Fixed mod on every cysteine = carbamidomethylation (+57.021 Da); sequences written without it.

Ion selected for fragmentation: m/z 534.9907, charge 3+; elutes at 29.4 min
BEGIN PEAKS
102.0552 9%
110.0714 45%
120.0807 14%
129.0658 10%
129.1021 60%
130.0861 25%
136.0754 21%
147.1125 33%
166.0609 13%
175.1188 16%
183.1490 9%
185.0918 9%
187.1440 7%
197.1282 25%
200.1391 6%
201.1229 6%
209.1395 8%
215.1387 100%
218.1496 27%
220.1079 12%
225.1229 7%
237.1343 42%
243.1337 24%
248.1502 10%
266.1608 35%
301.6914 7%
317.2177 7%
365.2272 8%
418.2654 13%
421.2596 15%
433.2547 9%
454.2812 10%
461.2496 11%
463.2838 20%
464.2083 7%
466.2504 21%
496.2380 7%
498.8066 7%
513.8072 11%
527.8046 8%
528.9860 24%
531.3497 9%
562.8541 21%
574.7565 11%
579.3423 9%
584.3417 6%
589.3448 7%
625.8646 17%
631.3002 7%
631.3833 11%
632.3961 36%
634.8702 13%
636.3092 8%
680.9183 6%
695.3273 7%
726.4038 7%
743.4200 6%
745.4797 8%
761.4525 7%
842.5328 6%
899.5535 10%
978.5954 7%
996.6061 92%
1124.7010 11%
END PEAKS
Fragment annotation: 147.1125 [y1 +K], 218.1496 [y2 +A], 317.2177 [y3 +V], 418.2654 [y4 +T], 531.3497 [y5 +L], 632.3961 [y6 +T], 745.4797 [y7 +I], 842.5328 [y8 +P], 899.5535 [y9 +G], 996.6061 [y10 +P], 498.8066 [y10(2+)], 1124.7010 [y11 +K], 562.8541 [y11(2+)], 631.3833 [y12(2+) +H], 421.2596 [y12(3+)], 680.9183 [y13(2+) +V], 454.2812 [y13(3+)], 243.1337 [b2 +EI], 129.1021 [y1-H2O], 130.0861 [y1-NH3], 200.1391 [y2-H2O], 201.1229 [y2-NH3], 978.5954 [y10-H2O], 225.1229 [b2-H2O], 461.2496 [b4-H2O], 589.3448 [b5-H2O], 743.4200 [b7-H2O], 527.8046 [b10-H2O(2+)], 584.3417 [b11-H2O(2+)], 634.8702 [b12-H2O(2+)], 102.0552 [a1], 215.1387 [a2], 528.9860 [precursor-H2O(3+)], 209.1395 [VH-CO internal], 237.1343 [VH internal], 266.1608 [HK internal], 365.2272 [VHK internal], 110.0714 [Imm-H]
Shortlist:
1. EIVHKPGPITLTVAK | 99%
Elemental formula: C74H127N19O20; Theoretical neutral mass: 1601.9505 Da; Precursor mass error: -0.1 ppm; Backbone bonds with an ion: 13 of 14; Protein match: Segment polarity protein dishevelled homolog DVL-3 (DVL3, Q92997)

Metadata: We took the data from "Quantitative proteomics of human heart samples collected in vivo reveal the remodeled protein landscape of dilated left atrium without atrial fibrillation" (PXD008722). The sample was taken from Homo sapiens. Recorded for this sample: material: right atrium biopsy; clinical group: mitral valve regurgitation; fraction: 11. Cleavage enzyme: trypsin. Instrument: Q Exactive (fragmentation by HCD).